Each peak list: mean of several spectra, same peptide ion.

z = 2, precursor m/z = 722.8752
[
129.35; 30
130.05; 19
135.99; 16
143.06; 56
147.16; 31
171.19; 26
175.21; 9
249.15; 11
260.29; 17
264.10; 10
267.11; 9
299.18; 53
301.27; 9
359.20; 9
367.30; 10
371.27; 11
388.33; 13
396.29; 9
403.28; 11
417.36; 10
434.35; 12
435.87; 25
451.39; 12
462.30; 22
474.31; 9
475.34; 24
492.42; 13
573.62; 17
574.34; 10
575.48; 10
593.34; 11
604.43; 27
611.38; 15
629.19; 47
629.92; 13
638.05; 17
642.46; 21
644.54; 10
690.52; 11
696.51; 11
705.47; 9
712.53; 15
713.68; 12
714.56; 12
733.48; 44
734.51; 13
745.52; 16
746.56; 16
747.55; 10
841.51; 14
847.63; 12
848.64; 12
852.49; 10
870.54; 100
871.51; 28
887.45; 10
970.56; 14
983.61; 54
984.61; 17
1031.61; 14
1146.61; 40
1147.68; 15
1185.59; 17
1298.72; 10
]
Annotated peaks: y(7)+ at 870.54 | a(2)+ at 143.06 | y(8)+ at 983.61 | b(3)+ at 299.18 | y(6)+ at 733.48 | y(9)+ at 1146.61 | y(1)+ at 147.16 | y(7)+ isotope at 871.51 | y(5)+ at 604.43 | b(2)+ at 171.19 | y(7)++ at 435.87 | y(4)+ at 475.34 | b(4)+ at 462.30 | y(2)+ at 260.29 | y(10)++ at 638.05 | y(8)+ isotope at 984.61 | b(10)+ at 1185.59 | b(6)+ at 712.53 | y(9)+ isotope at 1147.68 | b(8)+ at 970.56 | b(7)+ at 841.51 | y(6)+ isotope at 734.51 | y(8)++ at 492.42 | y(3)+ at 388.33 | a(4)+ at 434.35 | y(3)-NH3+ at 371.27 | y(6)++ at 367.30 | b(5)+ at 575.48 | b(11)+ at 1298.72 | y(7)-H2O+ at 852.49
First choice: GLQYLHEESQLK (99%)
Calculated monoisotopic mass: 1443.7358 Da; Order taken from the database: G1-L2

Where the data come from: The sample was sourced from Zea mays. Which fragmentation method? HCD. Low-resolution MS/MS; allow 0.5 m/z on fragment masses.